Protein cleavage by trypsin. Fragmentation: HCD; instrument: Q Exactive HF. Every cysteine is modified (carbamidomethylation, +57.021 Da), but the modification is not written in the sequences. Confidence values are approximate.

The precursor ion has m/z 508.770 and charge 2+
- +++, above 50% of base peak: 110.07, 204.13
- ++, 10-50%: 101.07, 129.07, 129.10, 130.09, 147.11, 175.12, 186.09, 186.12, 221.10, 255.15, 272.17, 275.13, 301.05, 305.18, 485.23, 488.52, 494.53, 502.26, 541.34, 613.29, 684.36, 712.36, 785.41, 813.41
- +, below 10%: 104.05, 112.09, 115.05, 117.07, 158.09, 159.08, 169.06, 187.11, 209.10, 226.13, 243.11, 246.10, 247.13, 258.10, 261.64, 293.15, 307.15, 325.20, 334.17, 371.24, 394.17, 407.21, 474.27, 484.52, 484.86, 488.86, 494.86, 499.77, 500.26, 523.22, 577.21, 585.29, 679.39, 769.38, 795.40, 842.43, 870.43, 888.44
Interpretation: S(-h2o)RVCQVTGK (0.90)
Modified residues: dehydration on S1
Monoisotopic mass: 1015.5233 Da
Intensity explained: 49%
Backbone bonds with an ion: 7 of 8
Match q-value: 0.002
Order taken from the database: S1-R2
Peak assignments: Q immonium at 101.07, R-NH3 immonium at 112.09, y1-H2O at 129.10, y1-NH3 at 130.09, y1 at 147.11, y2-H2O at 186.12, y2-NH3 at 187.11, y2 at 204.13, b2-NH3 at 209.10, b2 at 226.13, y3 at 305.18, b5++ at 307.15, b3 at 325.20, b7++ at 407.21, b4 at 485.23, precursor-H2O++ at 499.77, precursor-NH3++ at 500.26, a5 at 585.29, b5 at 613.29, a6 at 684.36, b6 at 712.36, a7 at 785.41, b7-H2O at 795.40, b7 at 813.41, a8 at 842.43, b8 at 870.43